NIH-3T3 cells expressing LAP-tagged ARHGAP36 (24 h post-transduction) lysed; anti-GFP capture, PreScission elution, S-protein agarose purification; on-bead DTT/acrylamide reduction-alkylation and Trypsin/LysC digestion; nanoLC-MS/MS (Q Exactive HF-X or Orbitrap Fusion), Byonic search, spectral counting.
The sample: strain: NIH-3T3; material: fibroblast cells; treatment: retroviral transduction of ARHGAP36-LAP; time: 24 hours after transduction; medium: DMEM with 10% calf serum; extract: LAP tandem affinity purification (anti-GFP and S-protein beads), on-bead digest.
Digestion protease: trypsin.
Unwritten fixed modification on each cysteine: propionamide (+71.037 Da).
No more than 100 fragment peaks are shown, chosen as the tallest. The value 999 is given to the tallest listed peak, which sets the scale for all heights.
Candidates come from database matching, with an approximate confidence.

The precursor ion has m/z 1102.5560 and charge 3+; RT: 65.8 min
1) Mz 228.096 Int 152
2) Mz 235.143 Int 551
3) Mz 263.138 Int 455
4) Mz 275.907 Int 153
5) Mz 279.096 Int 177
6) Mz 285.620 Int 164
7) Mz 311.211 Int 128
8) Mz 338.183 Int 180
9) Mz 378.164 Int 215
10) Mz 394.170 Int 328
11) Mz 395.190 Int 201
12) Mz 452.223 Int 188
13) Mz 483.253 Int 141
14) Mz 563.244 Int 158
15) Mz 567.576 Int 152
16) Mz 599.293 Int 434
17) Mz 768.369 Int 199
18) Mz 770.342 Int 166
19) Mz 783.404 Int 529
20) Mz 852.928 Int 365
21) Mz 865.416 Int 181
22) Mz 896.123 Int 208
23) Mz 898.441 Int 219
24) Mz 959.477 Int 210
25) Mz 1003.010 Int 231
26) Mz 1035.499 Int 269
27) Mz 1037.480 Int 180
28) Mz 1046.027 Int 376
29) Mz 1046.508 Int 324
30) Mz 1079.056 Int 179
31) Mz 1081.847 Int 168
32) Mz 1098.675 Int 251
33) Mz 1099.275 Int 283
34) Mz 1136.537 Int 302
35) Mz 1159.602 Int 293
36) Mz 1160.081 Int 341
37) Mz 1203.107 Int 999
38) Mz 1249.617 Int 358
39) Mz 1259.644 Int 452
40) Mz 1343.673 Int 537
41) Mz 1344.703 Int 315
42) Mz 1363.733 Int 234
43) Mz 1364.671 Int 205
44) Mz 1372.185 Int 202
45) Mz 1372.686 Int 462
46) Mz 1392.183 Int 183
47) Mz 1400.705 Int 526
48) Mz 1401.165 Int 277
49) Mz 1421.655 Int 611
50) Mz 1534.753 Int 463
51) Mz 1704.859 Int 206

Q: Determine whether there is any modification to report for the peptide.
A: None to report.

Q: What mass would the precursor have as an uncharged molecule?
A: Subtract 1.00728 from the m/z and multiply the result by 3: 3304.646 Da.

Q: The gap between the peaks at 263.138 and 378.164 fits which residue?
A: Observed 115.026, residue mass 115.027, matched to aspartate (D).

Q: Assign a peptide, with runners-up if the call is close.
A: VYDQGGPALSLNSGELGLLGDLTHDAIFNYR
Est. probability: 99%

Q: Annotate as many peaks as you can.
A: a2 at 235.14; b2 at 263.14; int YD at 279.10; y2 at 338.18; b3 at 378.16; y3 at 452.22; b5 at 563.24; y4 at 599.29; b8-H2O at 770.34; y6 at 783.40; y15++ at 852.93; y7 at 898.44; y8 at 1035.50; y19++ at 1046.03; y9 at 1136.54; y21++ at 1159.60; y22++ at 1203.11; y10 at 1249.62; y23++ at 1259.64; y25++ at 1343.67; y11 at 1364.67; y26++ at 1372.19; y26++ M+1 at 1372.69; y27-NH3++ at 1392.18; y27++ at 1400.71; y12 at 1421.66; y13 at 1534.75; y15 at 1704.86

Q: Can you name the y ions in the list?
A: y2, y3, y4, y6, y7, y8, y9, y10, y11, y12, y13, y15, y19, y21, y22, y23, y25, y26 and y27.

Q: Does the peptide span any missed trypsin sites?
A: No site was missed.

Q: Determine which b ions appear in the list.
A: b2, b3 and b5.